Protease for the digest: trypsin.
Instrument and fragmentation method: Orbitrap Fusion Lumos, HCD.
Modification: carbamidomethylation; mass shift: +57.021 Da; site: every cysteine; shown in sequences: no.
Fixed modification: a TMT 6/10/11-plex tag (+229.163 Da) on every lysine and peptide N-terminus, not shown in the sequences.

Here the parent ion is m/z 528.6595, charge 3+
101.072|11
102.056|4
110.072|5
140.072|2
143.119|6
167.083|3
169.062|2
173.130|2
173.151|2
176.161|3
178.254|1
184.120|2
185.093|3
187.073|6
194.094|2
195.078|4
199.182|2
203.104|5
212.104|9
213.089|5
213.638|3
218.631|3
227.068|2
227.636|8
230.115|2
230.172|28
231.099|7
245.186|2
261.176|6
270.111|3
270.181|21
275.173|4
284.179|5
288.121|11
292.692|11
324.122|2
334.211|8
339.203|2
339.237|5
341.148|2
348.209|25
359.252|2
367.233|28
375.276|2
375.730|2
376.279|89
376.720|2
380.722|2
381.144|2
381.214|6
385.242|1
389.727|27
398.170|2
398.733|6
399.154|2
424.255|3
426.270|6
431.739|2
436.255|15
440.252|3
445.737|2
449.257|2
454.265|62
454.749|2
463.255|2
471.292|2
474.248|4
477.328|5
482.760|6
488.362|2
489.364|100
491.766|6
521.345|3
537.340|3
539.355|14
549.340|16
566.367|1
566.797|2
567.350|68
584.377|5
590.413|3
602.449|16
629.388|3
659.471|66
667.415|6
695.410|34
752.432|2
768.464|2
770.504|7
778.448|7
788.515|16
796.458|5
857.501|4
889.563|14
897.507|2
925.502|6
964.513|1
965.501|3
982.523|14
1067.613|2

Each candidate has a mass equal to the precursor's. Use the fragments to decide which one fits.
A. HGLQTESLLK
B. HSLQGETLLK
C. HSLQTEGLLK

Candidate C.

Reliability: firm, 99%
Peaks accounted for:
- imm. Q, 101.072
- imm. E, 102.056
- imm. H, 110.072
- int(EG-18), 169.062
- b1^2, 184.120
- int(EG), 187.073
- int(TE-28), 203.104
- int(QT-18), 212.104
- int(TE-18), 213.089
- b2-18^2, 218.631
- b2^2, 227.636
- int(QT), 230.115
- tag ion, 230.172
- int(TE), 231.099
- y2^2, 245.186
- int(TEG-18), 270.111
- b3-18^2, 275.173
- b3^2, 284.179
- int(TEG), 288.121
- b4-18^2, 339.203
- a1, 339.237
- b4^2, 348.209
- y1-17, 359.252
- b1, 367.233
- y1, 376.279
- b5-18^2, 389.727
- b5^2, 398.733
- a2, 426.270
- b2-18, 436.255
- b2, 454.265
- b6^2, 463.255
- b7-18^2, 482.760
- y2, 489.364
- b7^2, 491.766
- a3, 539.355
- b3-18, 549.340
- b3, 567.350
- y3, 602.449
- y4, 659.471
- a4, 667.415
- b4, 695.410
- a5, 768.464
- y5-18, 770.504
- b5-18, 778.448
- y5, 788.515
- b5, 796.458
- y6, 889.563
- a6, 897.507
- b6, 925.502
- b7-18, 964.513
- b7-17, 965.501
- b7, 982.523